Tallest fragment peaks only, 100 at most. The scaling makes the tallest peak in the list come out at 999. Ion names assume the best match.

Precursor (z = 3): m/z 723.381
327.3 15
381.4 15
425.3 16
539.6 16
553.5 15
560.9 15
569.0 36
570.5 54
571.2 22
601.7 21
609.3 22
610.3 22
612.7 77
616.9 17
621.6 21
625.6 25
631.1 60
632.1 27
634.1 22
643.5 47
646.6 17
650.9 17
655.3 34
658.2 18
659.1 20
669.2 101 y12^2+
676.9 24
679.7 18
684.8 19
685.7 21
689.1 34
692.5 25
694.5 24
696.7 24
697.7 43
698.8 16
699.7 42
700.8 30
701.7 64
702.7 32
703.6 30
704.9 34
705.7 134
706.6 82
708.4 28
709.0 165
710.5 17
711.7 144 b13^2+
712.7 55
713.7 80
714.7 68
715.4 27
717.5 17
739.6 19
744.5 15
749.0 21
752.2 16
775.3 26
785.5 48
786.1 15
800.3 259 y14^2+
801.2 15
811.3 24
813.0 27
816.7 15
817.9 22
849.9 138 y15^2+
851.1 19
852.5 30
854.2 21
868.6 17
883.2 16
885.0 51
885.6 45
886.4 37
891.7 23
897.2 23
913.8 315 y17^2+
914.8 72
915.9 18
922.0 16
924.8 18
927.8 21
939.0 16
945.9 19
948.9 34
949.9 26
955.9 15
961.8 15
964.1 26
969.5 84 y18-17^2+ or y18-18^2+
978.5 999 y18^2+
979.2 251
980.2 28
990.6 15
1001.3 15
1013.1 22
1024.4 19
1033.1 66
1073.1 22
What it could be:
#1 NVEGAVFDLPEHIATDLLSK, probability 0.80
Measured neutral mass: 2167.121 Da

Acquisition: Source species: Selaginella moellendorffii. Sample details: run type: fraction series; material: green tissue; extract: native protein extract, size exclusion chromatography; fraction: SEC fraction 04. Protease for the digest: trypsin. Analysis was carried out on Orbitrap Fusion Lumos. Fragments were measured at unit resolution, so match them within 0.5 m/z.